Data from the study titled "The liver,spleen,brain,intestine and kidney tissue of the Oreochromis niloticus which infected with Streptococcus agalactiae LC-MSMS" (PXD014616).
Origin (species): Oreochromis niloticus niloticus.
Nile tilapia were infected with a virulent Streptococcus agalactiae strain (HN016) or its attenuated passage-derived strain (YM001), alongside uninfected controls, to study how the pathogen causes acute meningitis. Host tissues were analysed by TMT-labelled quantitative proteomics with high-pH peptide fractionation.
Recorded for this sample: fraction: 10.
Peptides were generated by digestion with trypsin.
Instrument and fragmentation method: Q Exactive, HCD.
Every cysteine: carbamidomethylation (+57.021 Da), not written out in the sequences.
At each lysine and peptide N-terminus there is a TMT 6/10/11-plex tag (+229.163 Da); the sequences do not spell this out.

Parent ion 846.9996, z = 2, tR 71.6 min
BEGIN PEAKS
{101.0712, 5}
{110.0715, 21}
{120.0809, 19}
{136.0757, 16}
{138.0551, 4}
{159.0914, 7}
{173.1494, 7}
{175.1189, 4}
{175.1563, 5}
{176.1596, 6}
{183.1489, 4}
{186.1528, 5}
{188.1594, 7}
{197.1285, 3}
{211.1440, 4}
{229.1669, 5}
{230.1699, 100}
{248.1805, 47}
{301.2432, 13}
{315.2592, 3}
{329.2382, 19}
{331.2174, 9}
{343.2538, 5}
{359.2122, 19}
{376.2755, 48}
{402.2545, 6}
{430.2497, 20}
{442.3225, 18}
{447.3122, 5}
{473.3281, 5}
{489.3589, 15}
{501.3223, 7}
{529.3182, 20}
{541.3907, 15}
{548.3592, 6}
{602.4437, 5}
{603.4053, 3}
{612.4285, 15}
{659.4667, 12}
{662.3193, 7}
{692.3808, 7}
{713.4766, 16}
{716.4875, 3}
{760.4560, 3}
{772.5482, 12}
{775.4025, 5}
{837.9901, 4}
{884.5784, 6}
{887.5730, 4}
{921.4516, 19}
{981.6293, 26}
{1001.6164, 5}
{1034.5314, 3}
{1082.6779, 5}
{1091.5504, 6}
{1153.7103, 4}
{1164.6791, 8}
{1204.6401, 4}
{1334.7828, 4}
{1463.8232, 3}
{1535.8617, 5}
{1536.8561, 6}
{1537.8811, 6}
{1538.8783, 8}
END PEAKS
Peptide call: EAVYNDIGLLK
P(correct): 99%
Next best: none in contention
Formula: C72[13C]8H131N15[15N]2O22
Theoretical neutral mass: 1691.9864 Da
Share of listed intensity explained: 48%
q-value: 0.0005
Source protein: trypsin (habp2, A0A669DNA3)
Protein positions: 591-601
Organism: Oreochromis niloticus
Measured neutral mass: 1691.985 Da
Stretches of unproven order: none
Annotated peaks:
BEGIN PEAKS
{101.0712, 5} = n/a
{110.0715, 21} = n/a
{120.0809, 19} = n/a
{136.0757, 16} = Y immonium
{138.0551, 4} = n/a
{159.0914, 7} = n/a
{173.1494, 7} = n/a
{175.1189, 4} = n/a
{175.1563, 5} = n/a
{176.1596, 6} = n/a
{183.1489, 4} = n/a
{186.1528, 5} = n/a
{188.1594, 7} = n/a
{197.1285, 3} = n/a
{211.1440, 4} = n/a
{229.1669, 5} = n/a
{230.1699, 100} = intact tag
{248.1805, 47} = n/a
{301.2432, 13} = n/a
{315.2592, 3} = n/a
{329.2382, 19} = n/a
{331.2174, 9} = a1
{343.2538, 5} = n/a
{359.2122, 19} = b1
{376.2755, 48} = y1
{402.2545, 6} = a2
{430.2497, 20} = b2
{442.3225, 18} = n/a
{447.3122, 5} = n/a
{473.3281, 5} = n/a
{489.3589, 15} = y2
{501.3223, 7} = n/a
{529.3182, 20} = b3
{541.3907, 15} = n/a
{548.3592, 6} = n/a
{602.4437, 5} = y3
{603.4053, 3} = n/a
{612.4285, 15} = n/a
{659.4667, 12} = y4
{662.3193, 7} = n/a
{692.3808, 7} = b4
{713.4766, 16} = n/a
{716.4875, 3} = n/a
{760.4560, 3} = n/a
{772.5482, 12} = y5
{775.4025, 5} = n/a
{837.9901, 4} = precursor-18^2
{884.5784, 6} = n/a
{887.5730, 4} = y6
{921.4516, 19} = b6
{981.6293, 26} = n/a
{1001.6164, 5} = y7
{1034.5314, 3} = b7
{1082.6779, 5} = n/a
{1091.5504, 6} = b8
{1153.7103, 4} = n/a
{1164.6791, 8} = y8
{1204.6401, 4} = b9
{1334.7828, 4} = y10
{1463.8232, 3} = n/a
{1535.8617, 5} = n/a
{1536.8561, 6} = n/a
{1537.8811, 6} = n/a
{1538.8783, 8} = n/a
END PEAKS